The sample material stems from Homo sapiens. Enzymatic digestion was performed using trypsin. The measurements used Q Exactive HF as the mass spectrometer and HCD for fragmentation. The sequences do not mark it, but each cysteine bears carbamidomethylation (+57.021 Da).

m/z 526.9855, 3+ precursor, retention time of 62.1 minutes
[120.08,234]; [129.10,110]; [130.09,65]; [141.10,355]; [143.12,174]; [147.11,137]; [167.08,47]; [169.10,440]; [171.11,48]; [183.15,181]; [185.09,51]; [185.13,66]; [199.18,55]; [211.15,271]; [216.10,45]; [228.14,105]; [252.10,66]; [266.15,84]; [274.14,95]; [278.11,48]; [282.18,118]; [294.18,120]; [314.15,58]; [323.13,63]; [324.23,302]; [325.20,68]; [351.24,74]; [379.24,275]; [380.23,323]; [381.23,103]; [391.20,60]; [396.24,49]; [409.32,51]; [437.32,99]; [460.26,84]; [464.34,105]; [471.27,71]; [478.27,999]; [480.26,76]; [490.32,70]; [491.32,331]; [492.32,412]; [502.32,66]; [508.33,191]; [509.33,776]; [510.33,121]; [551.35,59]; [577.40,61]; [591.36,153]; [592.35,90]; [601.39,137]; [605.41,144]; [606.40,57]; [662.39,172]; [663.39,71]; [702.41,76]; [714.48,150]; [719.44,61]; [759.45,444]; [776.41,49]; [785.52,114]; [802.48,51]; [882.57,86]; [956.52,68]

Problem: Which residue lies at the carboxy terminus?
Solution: K, that is, lysine.

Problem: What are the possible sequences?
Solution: PAPLLLNTPAIPSFK
Estimated confidence: almost certain, 99%

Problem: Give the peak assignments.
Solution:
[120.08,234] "imm F"; [129.10,110] "y1-18"; [130.09,65] "y1-17"; [141.10,355] "a2"; [143.12,174] "none"; [147.11,137] "y1"; [167.08,47] "PS-18 internal"; [169.10,440] "b2"; [171.11,48] "none"; [183.15,181] "PL-28 internal"; [185.09,51] "PS internal"; [185.13,66] "AI internal"; [199.18,55] "none"; [211.15,271] "PL internal"; [216.10,45] "NT internal"; [228.14,105] "LN internal"; [252.10,66] "none"; [266.15,84] "b3"; [274.14,95] "none"; [278.11,48] "none"; [282.18,118] "APL internal"; [294.18,120] "y2"; [314.15,58] "none"; [323.13,63] "none"; [324.23,302] "none"; [325.20,68] "none"; [351.24,74] "a4"; [379.24,275] "b4"; [380.23,323] "y7^2+"; [381.23,103] "none"; [391.20,60] "none"; [396.24,49] "none"; [409.32,51] "none"; [437.32,99] "PLLL internal"; [460.26,84] "y4-18"; [464.34,105] "none"; [471.27,71] "none"; [478.27,999] "y4"; [480.26,76] "none"; [490.32,70] "none"; [491.32,331] "none"; [492.32,412] "b5"; [502.32,66] "none"; [508.33,191] "none"; [509.33,776] "none"; [510.33,121] "none"; [551.35,59] "none"; [577.40,61] "none"; [591.36,153] "y5"; [592.35,90] "y11-17^2+"; [601.39,137] "none"; [605.41,144] "b6"; [606.40,57] "none"; [662.39,172] "y6"; [663.39,71] "none"; [702.41,76] "b7-17"; [714.48,150] "none"; [719.44,61] "none"; [759.45,444] "y7"; [776.41,49] "none"; [785.52,114] "none"; [802.48,51] "b8-18"; [882.57,86] "none"; [956.52,68] "y9-18"